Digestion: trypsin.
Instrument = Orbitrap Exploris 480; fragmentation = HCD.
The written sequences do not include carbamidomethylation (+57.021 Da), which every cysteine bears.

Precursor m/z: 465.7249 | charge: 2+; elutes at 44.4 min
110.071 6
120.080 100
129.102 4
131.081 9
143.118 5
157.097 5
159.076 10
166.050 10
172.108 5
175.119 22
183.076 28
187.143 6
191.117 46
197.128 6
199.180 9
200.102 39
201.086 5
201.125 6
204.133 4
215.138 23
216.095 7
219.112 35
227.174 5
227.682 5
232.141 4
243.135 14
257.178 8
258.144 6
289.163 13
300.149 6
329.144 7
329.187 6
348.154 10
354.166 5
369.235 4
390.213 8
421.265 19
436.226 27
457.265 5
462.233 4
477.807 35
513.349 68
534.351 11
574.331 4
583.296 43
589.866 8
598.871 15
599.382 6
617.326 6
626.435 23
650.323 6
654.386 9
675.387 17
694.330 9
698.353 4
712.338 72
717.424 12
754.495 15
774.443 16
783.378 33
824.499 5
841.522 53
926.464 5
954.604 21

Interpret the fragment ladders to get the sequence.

Neutral mass 929.435 Da (precursor m/z 465.7249, 2+).

Stepping through the y ions from the C-terminus, beginning from water plus a proton (19.018):
y1 175.119: +156.101 = R
y2 232.141: +57.022 = G
y3 289.163: +57.022 = G
y4 436.226: +147.063 = F
y5 583.296: +147.070 = F
y6 712.338: +129.042 = E
y7 783.378: +71.040 = A
Last y ion to whole peptide (MH+): 147.06 = F

From a start of one proton (1.007), the b ions read from the N-terminal end:
b2 219.112: +218.105 = a gap (could be A + F, in either order)
b3 348.154: +129.042 = E

The peptide in the match is FAEFFGGR, at 929.440 Da by calculation.

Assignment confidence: 0.99
Assignments: 120.080 = immonium F; 712.338 = y6; 191.117 = a2; 583.296 = y5; 219.112 = b2; 783.378 = y7; 436.226 = y4; 175.119 = y1; 289.163 = y3; 348.154 = b3; 694.330 = y6-H2O; 232.141 = y2